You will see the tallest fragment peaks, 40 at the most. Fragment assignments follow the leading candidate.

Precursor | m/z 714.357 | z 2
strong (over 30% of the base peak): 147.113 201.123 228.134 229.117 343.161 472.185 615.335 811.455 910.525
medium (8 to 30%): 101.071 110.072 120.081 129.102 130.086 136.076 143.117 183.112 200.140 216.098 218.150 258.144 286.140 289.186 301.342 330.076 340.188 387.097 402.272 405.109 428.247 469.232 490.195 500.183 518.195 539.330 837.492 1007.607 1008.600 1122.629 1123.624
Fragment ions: 129.102 [y1-H2O], 130.086 [y1-NH3], 147.113 [y1], 258.144 [y2-H2O], 286.140 [int(DGI)], 330.076 [b3-H2O], 340.188 [int(PLE)], 387.097 [b4-H2O], 405.109 [b4], 469.232 [int(PLEE)], 490.195 [a5], 500.183 [b5-H2O], 518.195 [b5], 615.335 [y5], 811.455 [y7], 910.525 [y8]
First choice: ECDGIVPVPLEEK [good]
PTMs: none
Monoisotopic mass: 1426.7014 Da
Explained intensity: 49%
Bond coverage: 5 of 12
Precursor neutral mass: 1426.699 Da
Residues whose order the peaks leave open: E1-G4, P7-V8, P9-E12

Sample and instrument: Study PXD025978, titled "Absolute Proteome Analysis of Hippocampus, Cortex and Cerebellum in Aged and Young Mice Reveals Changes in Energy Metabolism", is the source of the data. The sample derives from Mus musculus. The sample: strain: C57BL/10J; extract: SDS lysate, MED FASP LysC and trypsin digest. For digestion, trypsin was used. Run on Q Exactive HF, fragmented with HCD.